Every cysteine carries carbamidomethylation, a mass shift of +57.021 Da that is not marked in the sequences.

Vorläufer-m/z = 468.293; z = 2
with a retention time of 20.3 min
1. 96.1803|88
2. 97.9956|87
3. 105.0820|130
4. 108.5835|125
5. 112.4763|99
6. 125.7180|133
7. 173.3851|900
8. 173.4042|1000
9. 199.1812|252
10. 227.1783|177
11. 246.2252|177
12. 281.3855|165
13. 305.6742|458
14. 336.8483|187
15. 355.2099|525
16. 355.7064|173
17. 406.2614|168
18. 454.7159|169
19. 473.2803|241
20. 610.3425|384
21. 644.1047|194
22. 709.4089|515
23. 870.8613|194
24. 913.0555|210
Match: LIVHQLGR
Confidence in the match: strong, 90%
Other contenders: none
Modified residues: none; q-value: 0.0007; Protein match: Phosphoribosylformylglycinamidine synthase subunit PurL (purL, A0A0D8FVE9); Position in protein: 18-25; Taxon: Ferrimicrobium acidiphilum; Neutral mass: 934.571 Da
Interpreted peaks:
y4	473.2803
y5	610.3425
y5++	305.6742
y6	709.4089
y6++	355.2099
b2	227.1783
a2	199.1812

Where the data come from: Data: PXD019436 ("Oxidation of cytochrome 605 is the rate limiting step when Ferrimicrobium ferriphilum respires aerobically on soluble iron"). This sample is of Ferrimicrobium acidiphilum DSM 19497 origin. Digestion was done with trypsin. The instrument was Orbitrap Fusion, and the fragmentation method was HCD.